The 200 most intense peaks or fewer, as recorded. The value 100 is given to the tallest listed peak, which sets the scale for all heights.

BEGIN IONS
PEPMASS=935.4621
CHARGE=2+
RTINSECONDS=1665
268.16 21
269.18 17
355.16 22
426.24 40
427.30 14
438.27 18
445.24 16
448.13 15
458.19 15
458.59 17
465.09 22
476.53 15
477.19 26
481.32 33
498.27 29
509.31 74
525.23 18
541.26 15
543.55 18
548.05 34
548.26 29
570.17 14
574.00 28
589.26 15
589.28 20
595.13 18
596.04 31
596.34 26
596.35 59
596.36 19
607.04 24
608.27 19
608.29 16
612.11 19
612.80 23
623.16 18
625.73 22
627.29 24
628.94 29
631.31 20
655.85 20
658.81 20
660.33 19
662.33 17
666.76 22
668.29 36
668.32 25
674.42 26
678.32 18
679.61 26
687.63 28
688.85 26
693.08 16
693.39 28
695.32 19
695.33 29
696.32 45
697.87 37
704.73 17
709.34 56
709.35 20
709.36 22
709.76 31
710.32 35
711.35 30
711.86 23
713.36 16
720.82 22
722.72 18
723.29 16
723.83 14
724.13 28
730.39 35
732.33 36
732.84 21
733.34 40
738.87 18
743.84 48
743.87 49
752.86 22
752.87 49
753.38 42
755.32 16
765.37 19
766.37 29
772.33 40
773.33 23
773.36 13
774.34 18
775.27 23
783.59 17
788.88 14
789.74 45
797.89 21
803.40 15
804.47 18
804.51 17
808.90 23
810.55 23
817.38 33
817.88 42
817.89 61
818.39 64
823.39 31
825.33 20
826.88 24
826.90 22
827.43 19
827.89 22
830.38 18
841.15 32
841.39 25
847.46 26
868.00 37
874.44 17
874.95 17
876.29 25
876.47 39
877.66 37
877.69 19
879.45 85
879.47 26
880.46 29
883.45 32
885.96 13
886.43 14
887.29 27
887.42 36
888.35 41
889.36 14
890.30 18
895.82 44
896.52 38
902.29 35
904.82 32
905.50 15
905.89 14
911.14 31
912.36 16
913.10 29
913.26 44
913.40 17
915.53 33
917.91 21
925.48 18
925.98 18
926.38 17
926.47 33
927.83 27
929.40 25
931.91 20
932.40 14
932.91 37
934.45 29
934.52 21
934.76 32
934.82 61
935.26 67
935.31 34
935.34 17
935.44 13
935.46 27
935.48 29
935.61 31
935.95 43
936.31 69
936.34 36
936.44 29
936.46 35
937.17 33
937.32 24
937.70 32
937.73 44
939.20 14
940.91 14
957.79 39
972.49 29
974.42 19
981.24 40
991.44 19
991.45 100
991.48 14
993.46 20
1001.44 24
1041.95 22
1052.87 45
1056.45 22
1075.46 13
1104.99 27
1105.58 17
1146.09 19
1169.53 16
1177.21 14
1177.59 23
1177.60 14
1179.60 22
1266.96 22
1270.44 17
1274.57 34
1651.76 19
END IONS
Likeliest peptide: AVPIQSPADPEASGTTELS (90%)
Precursor error: +5.0 ppm | Explained intensity: 9% | Bond coverage: 6 of 18 | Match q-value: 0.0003 | Protein: Serine beta-lactamase-like protein LACTB, mitochondrial (Lactb, Q9EP89) | Taxon: Mus musculus | Precursor neutral mass: 1868.910 Da | Order taken from the database: A1-P3, I4-Q5, A8-D9, P10-E17, L18-S19
Labelled peaks: 991.45 (y_10); 879.45 (b_9); 509.31 (b_5); 1274.57 (y_13); 880.46 (b_9 isotope); 693.39 (b_7); 935.46 (parent++); 596.34 (b_6); 268.16 (b_3); 589.28 (y_6-H2O); 1651.76 (b_17)

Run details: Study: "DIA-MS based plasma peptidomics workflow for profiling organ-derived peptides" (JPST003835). The sample under study is from Mus musculus. Sample details: material: liver; extract: endogenous peptide extract. Digestion enzyme: none used. Acquisition instrument: timsTOF HT.